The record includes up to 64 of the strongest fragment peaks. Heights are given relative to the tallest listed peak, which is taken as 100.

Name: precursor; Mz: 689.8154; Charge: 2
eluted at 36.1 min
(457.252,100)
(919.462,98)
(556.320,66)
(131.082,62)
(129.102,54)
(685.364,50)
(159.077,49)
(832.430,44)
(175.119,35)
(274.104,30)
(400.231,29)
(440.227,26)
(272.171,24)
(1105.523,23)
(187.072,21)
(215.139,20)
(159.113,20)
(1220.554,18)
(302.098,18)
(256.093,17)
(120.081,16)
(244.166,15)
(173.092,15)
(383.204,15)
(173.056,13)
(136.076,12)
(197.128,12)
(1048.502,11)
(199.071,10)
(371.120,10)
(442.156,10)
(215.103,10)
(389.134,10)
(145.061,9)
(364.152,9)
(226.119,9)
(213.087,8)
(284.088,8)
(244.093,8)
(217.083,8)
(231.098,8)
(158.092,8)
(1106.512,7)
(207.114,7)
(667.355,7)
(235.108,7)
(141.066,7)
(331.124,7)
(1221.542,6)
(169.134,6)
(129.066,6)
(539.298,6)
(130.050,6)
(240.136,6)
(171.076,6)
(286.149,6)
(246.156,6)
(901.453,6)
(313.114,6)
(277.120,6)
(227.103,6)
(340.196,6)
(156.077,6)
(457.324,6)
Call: SADGESFEVGPGAR
Conf.: 99%
Alternative assignments: none close
PTMs: none
Formula: C57H87N17O23
Calculated mass: 1377.6161 Da
Mass error: +0.1 ppm
Matched intensity: 76%
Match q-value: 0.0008
Observed mass: 1377.616 Da
Residues the ladder does not order: S1-A2, P11-G12
Peaks accounted for:
(457.252,100) (y5)
(919.462,98) (y9)
(556.320,66) (y6)
(131.082,62) (a2)
(129.102,54) (none)
(685.364,50) (y7)
(159.077,49) (b2)
(832.430,44) (y8)
(175.119,35) (y1)
(274.104,30) (b3)
(400.231,29) (y4)
(440.227,26) (y5-NH3)
(272.171,24) (none)
(1105.523,23) (y11)
(187.072,21) (int. AD)
(215.139,20) (none)
(159.113,20) (none)
(1220.554,18) (y12)
(302.098,18) (int. DGE)
(256.093,17) (b3-H2O)
(120.081,16) (Imm-F)
(244.166,15) (none)
(173.092,15) (none)
(383.204,15) (y4-NH3)
(173.056,13) (int. DG)
(136.076,12) (none)
(197.128,12) (none)
(1048.502,11) (y10)
(199.071,10) (int. ES-H2O)
(371.120,10) (none)
(442.156,10) (b5-H2O)
(215.103,10) (none)
(389.134,10) (none)
(145.061,9) (int. DG-CO)
(364.152,9) (int. ESF)
(226.119,9) (int. PGA)
(213.087,8) (none)
(284.088,8) (int. DGE-H2O)
(244.093,8) (int. ADG)
(217.083,8) (int. ES)
(231.098,8) (none)
(158.092,8) (y1-NH3)
(1106.512,7) (none)
(207.114,7) (int. SF-CO)
(667.355,7) (y7-H2O)
(235.108,7) (int. SF)
(141.066,7) (b2-H2O)
(331.124,7) (b4)
(1221.542,6) (none)
(169.134,6) (none)
(129.066,6) (int. GA)
(539.298,6) (y6-NH3)
(130.050,6) (none)
(240.136,6) (none)
(171.076,6) (none)
(286.149,6) (y3-NH3)
(246.156,6) (y2)
(901.453,6) (y9-H2O)
(313.114,6) (b4-H2O)
(277.120,6) (int. FE)
(227.103,6) (none)
(340.196,6) (none)
(156.077,6) (none)
(457.324,6) (none)

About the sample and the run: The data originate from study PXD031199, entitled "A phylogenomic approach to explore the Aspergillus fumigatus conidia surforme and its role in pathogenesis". The sample: material: conidial surface peptides (trypsin shaving); medium: potato dextrose agar. Peptides were generated by digestion with trypsin. Recorded on Q Exactive HF.